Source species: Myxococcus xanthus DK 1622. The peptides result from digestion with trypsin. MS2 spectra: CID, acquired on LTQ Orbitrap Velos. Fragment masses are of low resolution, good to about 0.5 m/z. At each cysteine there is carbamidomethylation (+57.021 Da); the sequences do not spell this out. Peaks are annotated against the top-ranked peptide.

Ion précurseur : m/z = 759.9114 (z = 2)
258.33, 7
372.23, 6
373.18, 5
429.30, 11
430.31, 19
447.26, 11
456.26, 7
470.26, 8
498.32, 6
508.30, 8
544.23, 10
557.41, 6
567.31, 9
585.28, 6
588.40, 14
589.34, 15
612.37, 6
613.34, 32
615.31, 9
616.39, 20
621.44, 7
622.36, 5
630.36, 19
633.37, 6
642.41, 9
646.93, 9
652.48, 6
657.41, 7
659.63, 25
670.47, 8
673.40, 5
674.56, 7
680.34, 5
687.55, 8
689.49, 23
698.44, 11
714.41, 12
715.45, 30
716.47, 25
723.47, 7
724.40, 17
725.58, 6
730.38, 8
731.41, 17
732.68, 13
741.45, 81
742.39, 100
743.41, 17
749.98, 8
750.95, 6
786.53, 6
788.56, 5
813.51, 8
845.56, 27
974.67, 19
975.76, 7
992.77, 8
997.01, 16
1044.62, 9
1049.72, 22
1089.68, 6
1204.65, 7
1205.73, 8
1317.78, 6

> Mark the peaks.
588.40 (y6), 689.49 (y7 +T), 788.56 (y8 +V), 845.56 (y9 +G), 1049.72 (y11 +GF), 646.93 (y13++ +NE), 470.26 (b4), 674.56 (b6 +GF), 731.41 (b7 +G), 974.67 (y10-H2O), 657.41 (b6-NH3), 714.41 (b7-NH3), 813.51 (b8-NH3), 975.76 (y10-H2O isotope)

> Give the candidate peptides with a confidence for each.
1) LLNEGFGVTGVDGLK: 99%

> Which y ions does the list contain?
y6, y7, y8, y9, y11 and y13.